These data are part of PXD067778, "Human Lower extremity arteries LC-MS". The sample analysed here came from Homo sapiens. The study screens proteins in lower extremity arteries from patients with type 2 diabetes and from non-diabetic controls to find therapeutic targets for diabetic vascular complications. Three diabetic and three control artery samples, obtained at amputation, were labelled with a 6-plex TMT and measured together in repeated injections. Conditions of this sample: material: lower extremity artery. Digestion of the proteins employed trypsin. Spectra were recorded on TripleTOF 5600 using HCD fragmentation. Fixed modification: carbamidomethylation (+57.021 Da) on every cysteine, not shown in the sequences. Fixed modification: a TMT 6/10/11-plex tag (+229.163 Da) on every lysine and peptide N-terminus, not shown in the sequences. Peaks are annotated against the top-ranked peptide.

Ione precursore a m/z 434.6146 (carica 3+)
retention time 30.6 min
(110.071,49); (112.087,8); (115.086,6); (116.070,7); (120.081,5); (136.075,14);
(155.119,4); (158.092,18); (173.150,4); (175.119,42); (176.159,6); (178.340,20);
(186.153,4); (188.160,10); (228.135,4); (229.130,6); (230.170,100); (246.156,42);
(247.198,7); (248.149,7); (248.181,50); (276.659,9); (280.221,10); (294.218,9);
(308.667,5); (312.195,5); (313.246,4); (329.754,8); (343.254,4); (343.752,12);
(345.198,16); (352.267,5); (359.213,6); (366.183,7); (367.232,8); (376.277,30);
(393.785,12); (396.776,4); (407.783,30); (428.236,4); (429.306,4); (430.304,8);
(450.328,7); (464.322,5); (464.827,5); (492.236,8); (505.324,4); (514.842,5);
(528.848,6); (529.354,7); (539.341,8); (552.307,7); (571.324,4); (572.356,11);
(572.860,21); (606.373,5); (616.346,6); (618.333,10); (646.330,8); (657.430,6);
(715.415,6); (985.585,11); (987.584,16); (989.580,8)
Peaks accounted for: y1 +R (175.12), y2 +A (246.16), y5 +QLE (616.35), y6 +V (715.42), b1++ +K (294.22), b2++ +V (343.75), b3++ +Q (407.78), b4++ +L (464.32), b5++ +E (528.85), y1-NH3 (158.09), y2-NH3 (229.13), imm(R-NH3) (112.09), whole tag (230.17), b4++ M+1 (464.83), b5++ M+1 (529.35)
Candidates:
#1 KVQLEAR, probability 99%
PTMs: only the fixed ones
Formula: C52[13C]8H106N14[15N]2O15
Theoretical neutral mass: 1300.8233 Da
Error: -1.0 ppm
Cleavages seen: 6 of 6
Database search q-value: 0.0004
Protein: Collagen alpha-1(XVIII) chain (COL18A1, P39060)
Location: 1485-1491
Taxon: Homo sapiens
Residues whose order the peaks leave open: none